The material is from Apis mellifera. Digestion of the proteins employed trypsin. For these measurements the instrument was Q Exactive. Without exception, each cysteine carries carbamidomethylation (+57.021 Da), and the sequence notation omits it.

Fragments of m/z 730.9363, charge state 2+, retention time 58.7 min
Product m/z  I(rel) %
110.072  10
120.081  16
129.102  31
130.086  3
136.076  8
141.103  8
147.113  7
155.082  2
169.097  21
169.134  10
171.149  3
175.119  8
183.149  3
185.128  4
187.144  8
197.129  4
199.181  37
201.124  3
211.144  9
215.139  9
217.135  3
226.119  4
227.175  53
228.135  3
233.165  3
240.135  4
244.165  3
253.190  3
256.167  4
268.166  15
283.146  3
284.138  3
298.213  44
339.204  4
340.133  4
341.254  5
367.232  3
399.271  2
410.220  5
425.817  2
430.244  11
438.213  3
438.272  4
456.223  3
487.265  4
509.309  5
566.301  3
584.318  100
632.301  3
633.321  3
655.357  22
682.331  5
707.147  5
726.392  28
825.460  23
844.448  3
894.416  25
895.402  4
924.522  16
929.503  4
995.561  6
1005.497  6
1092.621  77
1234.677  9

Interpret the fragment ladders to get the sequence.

With m/z 730.9363 and charge 2+, the precursor has a neutral mass of 1459.858 Da.

Take water plus a proton (19.018) as the start and read the y series from the C-terminus:
y1 147.113: +128.095 = K
y3 430.244: +283.131 = a mass that would fit P + W
y4 487.265: +57.021 = G
y5 584.318: +97.053 = P
y6 655.357: +71.039 = A
y7 726.392: +71.035 = A
y8 825.460: +99.068 = V
y9 924.522: +99.062 = V
y10 995.561: +71.039 = A
y11 1092.621: +97.060 = P
Step from the final y ion to the whole peptide (MH+): 368.24 = residues not identified by this step

b series, reading in from the N-terminus, initial value a proton (1.007):
b2 227.175: +226.168 = a mass that would fit L/I + L/I
b3 298.213: +71.038 = A

Joining the ladders at b 298.213 and y 1092.621: 71.04 = A

Partial sequence: [226.168]AAPAVVAAPG[283.131]K.

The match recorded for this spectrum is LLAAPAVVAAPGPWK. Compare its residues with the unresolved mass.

The gap of 226.168 is LL, calculated 226.168.
The gap of 283.131 is PW, calculated 283.132.
Whole peptide: calculated 1459.855 Da, measured 1459.858.

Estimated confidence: 99%
Peak labels:
- y1-H2O+, 129.102
- y1-NH3+, 130.086
- int. AP-CO, 141.103
- y1+, 147.113
- int. PG, 155.082
- int. AP, 169.097
- int. LA, 185.128
- a2+, 199.181
- int. APG, 226.119
- b2+, 227.175
- int. AAP, 240.135
- int. LAA, 256.167
- int. PAV, 268.166
- int. PW, 284.138
- b3+, 298.213
- int. APAV, 339.204
- int. PAVV, 367.232
- y3+, 430.244
- int. PGPW, 438.213
- int. PAVVA, 438.272
- y4+, 487.265
- int. PAVVAA, 509.309
- y5+, 584.318
- y6+, 655.357
- y7+, 726.392
- y8+, 825.460
- y9+, 924.522
- y10+, 995.561
- y11+, 1092.621